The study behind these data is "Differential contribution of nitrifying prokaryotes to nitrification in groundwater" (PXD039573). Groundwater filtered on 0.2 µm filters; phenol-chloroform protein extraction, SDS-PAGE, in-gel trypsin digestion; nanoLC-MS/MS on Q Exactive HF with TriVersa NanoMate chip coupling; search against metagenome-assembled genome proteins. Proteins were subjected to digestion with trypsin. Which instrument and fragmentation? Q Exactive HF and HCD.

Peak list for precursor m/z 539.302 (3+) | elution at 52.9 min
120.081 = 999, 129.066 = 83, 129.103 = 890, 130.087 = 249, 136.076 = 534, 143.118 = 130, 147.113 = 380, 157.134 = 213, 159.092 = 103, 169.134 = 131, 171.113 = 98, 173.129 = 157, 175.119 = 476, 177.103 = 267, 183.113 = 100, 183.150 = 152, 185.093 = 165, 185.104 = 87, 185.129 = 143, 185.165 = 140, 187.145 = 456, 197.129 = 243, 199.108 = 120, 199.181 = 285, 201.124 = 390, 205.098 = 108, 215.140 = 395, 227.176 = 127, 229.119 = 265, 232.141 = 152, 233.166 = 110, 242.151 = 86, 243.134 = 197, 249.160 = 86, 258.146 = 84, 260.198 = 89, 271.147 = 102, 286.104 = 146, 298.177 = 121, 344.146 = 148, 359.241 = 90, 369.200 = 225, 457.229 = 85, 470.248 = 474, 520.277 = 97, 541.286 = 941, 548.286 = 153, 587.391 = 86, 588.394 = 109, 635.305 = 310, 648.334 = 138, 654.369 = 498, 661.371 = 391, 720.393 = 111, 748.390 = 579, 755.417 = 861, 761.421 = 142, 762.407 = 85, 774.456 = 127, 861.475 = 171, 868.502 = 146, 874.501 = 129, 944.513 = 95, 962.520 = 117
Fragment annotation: 136.076: Y immonium, 175.119: y1, 185.104: y3(2+), 232.141: y2, 271.147: y5(2+), 344.146: internal N[+0.9840]ID, 369.200: y3, 457.229: internal N[+0.9840]IDL, 470.248: y4, 520.277: b4, 541.286: y5, 635.305: b5, 654.369: y6, 720.393: a6, 748.390: b6, 755.417: y7, 861.475: b7, 868.502: y8, 944.513: b8-H2O, 962.520: b8
Best match: KYN[+0.9840]IDLITIATHGR
Probability correct: 95%
Could also be: none
Elemental formula: C72H118N20O22 | Monoisotopic mass: 1614.8730 Da | Intensity explained: 40% | Cleavages seen: 10 of 13 | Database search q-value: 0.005 | Neutral mass: 1614.884 Da